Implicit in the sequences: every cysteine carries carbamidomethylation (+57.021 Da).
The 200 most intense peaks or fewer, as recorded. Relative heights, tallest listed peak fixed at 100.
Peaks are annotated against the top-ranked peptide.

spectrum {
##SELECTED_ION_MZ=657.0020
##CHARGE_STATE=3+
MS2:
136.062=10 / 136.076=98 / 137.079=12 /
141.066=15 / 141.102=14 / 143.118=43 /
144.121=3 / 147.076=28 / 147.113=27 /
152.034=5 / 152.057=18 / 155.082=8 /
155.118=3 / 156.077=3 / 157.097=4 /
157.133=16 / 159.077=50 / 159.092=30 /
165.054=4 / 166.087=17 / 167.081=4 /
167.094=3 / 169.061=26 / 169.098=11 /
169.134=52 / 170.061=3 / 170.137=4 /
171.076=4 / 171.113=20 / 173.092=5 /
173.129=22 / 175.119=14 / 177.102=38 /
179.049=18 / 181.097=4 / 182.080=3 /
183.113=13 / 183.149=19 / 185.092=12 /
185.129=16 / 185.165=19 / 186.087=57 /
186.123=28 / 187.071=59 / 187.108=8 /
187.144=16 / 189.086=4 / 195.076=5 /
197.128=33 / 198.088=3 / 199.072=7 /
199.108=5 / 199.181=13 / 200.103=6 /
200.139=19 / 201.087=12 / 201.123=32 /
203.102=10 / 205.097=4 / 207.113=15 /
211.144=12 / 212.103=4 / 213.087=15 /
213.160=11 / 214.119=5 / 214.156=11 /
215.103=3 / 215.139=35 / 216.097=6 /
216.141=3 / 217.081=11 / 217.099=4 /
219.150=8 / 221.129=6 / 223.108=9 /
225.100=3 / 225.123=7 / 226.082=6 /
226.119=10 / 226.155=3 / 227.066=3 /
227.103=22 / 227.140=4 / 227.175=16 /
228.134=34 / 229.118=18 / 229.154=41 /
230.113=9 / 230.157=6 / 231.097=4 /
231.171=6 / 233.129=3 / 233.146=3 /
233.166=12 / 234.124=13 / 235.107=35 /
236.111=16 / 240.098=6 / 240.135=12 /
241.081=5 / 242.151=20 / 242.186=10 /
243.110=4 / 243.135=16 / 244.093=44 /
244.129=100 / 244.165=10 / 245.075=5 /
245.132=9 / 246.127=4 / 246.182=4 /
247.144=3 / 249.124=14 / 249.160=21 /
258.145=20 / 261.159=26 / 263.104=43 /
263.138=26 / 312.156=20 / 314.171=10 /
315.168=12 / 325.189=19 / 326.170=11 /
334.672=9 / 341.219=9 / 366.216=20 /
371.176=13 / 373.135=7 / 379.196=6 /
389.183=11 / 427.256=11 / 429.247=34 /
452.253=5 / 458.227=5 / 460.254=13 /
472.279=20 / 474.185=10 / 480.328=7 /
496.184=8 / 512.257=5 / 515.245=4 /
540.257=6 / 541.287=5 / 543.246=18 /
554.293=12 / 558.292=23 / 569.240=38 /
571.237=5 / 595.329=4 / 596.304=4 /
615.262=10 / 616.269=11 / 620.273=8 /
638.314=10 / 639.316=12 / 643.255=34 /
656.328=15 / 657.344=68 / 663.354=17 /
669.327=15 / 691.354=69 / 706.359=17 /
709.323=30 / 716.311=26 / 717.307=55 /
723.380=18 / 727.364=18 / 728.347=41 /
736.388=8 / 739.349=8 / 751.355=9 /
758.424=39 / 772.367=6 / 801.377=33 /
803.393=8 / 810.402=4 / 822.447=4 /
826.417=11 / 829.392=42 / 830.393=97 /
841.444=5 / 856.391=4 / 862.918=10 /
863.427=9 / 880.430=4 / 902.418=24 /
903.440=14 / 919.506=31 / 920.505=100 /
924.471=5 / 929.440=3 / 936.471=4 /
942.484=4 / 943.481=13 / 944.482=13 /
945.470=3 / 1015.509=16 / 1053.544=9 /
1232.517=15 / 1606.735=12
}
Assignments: 147.076: y1 +Q | 244.129: y2 +P | 429.247: y4 +GK | 558.292: y5 +E | 801.377: y7 +DQ | 902.418: y8 +T | 1015.509: y9 +I | 187.071: b2 +DA | 244.093: b3 +G | 373.135: b4 +E | 543.246: b6 +GL | 727.364: b8 +LA | 226.119: y2-H2O | 227.103: y2-NH3 | 669.327: y6-NH3 | 334.672: y6-H2O²⁺ | 169.061: b2-H2O | 226.082: b3-H2O | 638.314: b7-H2O | 936.471: b10-H2O | 903.440: b18-NH3²⁺ | 159.077: a2 | 216.097: a3 | 515.245: a6 | 315.168: int EGK | 341.219: int VQI | 458.227: int QITD | 474.185: int TDQE | 245.132: y2 M+1
Top hit: DAGEGLLAVQITDQEGKPQ, probability 0.99
Calculated monoisotopic mass: 1967.9800 Da
Mass error: +2.1 ppm
Matched intensity: 19%
Bonds covered: 12 of 18
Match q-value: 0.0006
Source protein: Filamin-B (Flnb, Q80X90)
Position in protein: 1546-1564
Protein's organism: Mus musculus
Termini: one end was not made by the enzyme
Residues the ladder does not order: D1-A2, G5-L6, L7-A8, V9-Q10, D13-Q14, G16-K17

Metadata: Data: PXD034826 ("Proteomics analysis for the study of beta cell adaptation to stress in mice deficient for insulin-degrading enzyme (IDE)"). The sample analysed here came from Mus musculus. Cleavage enzyme: trypsin. Instrument: timsTOF. Multiply charged fragments may be listed at their singly charged m/z, since the data were charge-deconvoluted.